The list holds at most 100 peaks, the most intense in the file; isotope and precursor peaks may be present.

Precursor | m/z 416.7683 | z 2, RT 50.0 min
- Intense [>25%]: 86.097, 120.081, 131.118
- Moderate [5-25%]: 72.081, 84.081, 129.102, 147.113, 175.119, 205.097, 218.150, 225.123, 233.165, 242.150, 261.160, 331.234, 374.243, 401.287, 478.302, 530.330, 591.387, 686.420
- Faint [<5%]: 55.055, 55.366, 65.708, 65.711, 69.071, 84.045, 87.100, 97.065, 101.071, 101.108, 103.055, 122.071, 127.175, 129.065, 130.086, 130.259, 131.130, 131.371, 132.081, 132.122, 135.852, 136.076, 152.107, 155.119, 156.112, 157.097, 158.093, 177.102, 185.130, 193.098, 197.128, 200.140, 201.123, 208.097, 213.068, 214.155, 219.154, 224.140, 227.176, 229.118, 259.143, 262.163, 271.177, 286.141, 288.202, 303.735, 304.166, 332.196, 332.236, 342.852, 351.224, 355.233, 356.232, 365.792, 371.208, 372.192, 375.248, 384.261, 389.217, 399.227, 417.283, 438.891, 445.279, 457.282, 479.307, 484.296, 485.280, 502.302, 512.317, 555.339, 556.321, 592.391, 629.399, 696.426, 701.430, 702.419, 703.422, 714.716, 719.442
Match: LQIFLAK
Estimated confidence: 0.99
Mods: none
Elemental formula: C41H69N9O9
Calculated mass: 831.5218 Da
Mass error: +0.3 ppm
Matched intensity: 73%
Backbone bonds with an ion: 6 of 6
Measured neutral mass: 831.522 Da
Residues whose order the peaks leave open: none
What each peak is:
84.045	imm(Q-NH3)
84.081	imm(K-NH3)
86.097	imm(L/I)
87.100	imm(L/I)+i
101.071	imm(Q)
101.108	imm(K)
120.081	imm(F)
129.102	y1-H2O
130.086	y1-NH3
147.113	y1
185.130	internal LA
200.140	y2-H2O
201.123	y2-NH3
214.155	a2
218.150	y2
219.154	y2+i
224.140	b2-H2O
225.123	b2-NH3
233.165	internal IF-CO
242.150	b2
261.160	internal IF
262.163	internal IF+i
331.234	y3
332.196	internal FLA
332.236	y3+i
355.233	b3
374.243	internal IFL
375.248	internal IFL+i
389.217	internal QIF
445.279	internal IFLA
478.302	y4
479.307	y4+i
484.296	b4-H2O
485.280	b4-NH3
502.302	b4
591.387	y5
592.391	y5+i
686.420	b6
702.419	y6-NH3
703.422	y6-NH3+i
719.442	y6
Probable second peptide in the scan: FGVEILR (2+), giving y1 175.119, b2 205.097, y2 288.202, b3 304.166, y3 401.287, y4 530.330, y5 629.399

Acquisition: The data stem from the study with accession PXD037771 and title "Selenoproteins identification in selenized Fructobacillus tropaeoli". Taxonomy: Fructobacillus tropaeoli. Enzyme used for proteolysis: trypsin. How were the spectra acquired? On Q Exactive HF, using HCD.